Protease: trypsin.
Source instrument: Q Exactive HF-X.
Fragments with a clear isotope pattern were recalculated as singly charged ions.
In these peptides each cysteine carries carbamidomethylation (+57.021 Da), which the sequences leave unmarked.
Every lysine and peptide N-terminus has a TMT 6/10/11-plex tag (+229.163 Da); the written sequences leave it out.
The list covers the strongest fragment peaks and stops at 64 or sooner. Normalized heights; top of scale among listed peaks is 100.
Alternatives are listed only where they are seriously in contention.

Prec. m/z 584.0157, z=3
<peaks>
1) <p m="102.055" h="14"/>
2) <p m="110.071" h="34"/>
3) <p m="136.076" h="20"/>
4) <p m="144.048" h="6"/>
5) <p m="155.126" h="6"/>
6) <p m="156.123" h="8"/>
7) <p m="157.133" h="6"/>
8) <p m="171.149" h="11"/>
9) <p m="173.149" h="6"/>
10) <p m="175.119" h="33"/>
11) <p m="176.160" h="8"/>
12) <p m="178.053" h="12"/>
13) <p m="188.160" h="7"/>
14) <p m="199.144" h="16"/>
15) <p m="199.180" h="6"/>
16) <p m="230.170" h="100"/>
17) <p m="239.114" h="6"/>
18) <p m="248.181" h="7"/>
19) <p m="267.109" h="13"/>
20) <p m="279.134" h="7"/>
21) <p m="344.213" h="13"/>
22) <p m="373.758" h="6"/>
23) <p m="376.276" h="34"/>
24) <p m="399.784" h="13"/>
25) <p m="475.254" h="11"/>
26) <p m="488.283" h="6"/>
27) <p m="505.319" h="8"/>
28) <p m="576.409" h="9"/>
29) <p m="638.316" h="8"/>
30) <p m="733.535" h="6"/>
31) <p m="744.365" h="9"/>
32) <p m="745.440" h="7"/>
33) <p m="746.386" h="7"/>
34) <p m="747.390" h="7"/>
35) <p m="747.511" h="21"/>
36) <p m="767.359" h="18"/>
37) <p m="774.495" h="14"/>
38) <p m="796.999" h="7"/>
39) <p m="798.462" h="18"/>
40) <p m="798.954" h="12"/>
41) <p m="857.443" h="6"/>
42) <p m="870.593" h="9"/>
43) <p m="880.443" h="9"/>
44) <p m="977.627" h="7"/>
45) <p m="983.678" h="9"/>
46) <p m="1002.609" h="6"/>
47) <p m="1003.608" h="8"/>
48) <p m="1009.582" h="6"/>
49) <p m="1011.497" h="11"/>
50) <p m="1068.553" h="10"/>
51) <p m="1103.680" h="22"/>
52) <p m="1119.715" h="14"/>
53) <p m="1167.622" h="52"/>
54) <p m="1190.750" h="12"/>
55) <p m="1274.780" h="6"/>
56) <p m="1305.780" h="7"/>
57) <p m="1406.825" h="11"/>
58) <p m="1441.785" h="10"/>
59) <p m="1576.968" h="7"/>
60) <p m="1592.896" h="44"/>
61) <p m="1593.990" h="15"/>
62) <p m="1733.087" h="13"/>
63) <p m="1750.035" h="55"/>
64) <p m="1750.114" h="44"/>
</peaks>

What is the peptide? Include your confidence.
NMYELHKK (confidence 99%)

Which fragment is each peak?
102.055 = immonium E; 110.071 = immonium H; 136.076 = immonium Y; 230.170 = whole tag; 344.213 = b1; 376.276 = y1; 475.254 = b2; 638.316 = b3; 733.535 = y2; 767.359 = b4; 870.593 = y3; 880.443 = b5; 983.678 = y4; 1406.825 = y7; 1750.035 = precursor

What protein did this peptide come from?
Eukaryotic translation initiation factor 3 subunit F (EIF3F, O00303), residues 155 to 162.

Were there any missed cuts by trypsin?
1 altogether: after K7.

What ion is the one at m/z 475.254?
m/z: 475.254 | Ion: b2 | Description: the first 2 residues (NM), charge 1+